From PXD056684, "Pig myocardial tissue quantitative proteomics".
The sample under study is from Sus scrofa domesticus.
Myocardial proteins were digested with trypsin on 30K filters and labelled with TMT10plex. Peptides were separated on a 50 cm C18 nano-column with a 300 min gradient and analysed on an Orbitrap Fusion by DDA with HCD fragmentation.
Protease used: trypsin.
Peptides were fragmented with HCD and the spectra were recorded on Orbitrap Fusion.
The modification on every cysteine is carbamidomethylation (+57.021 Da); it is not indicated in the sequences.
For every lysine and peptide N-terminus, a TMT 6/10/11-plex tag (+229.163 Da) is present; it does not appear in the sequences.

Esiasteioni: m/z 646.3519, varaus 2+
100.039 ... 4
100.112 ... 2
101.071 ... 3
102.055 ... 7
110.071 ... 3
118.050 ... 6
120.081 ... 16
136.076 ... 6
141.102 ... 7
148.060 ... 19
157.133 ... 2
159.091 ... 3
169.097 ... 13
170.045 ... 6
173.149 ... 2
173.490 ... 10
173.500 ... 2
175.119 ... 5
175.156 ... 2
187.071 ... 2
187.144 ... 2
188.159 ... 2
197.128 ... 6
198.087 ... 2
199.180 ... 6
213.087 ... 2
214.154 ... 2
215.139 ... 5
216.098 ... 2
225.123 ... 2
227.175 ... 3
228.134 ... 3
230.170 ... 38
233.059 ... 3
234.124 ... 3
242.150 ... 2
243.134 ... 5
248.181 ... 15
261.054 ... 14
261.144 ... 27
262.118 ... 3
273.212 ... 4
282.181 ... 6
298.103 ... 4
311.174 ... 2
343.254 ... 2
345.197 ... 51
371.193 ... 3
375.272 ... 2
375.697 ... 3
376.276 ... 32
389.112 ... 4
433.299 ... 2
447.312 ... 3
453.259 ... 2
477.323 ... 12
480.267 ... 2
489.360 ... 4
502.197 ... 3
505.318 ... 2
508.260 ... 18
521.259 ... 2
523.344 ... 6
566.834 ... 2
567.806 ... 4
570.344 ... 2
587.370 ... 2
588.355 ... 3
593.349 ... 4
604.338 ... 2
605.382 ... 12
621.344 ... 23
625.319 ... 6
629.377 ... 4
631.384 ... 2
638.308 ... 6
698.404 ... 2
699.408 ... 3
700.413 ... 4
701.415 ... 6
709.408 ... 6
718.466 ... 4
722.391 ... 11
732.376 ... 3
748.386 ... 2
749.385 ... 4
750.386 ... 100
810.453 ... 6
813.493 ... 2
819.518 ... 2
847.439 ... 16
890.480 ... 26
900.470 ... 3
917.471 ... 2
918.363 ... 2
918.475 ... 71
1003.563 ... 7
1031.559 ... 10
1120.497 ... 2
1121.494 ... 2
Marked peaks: 148.06 y1; 261.14 y2; 345.20 b1; 508.26 b2; 621.34 b3; 750.39 b4; 847.44 b5; 918.48 b6; 1031.56 b7; 243.13 y2-18; 732.38 b4-18; 900.47 b6-18; 480.27 a2; 593.35 a3; 722.39 a4; 890.48 a6; 1003.56 a7; 141.10 int PA-28; 169.10 int PA; 199.18 int IL-28; 227.18 int IL; 282.18 int PAI; 102.06 imm. E; 136.08 imm. Y; 230.17 cleaved tag
Proposed peptides:
1) N(deam)YLEPAILE | 0.99
Molecular formula: C57[13C]4H95N10[15N]O19 | Explained intensity: 60% | Bond coverage: 8 of 8 | Species: Sus scrofa | Neutral mass: 1290.689 Da | Residues whose order the peaks leave open: none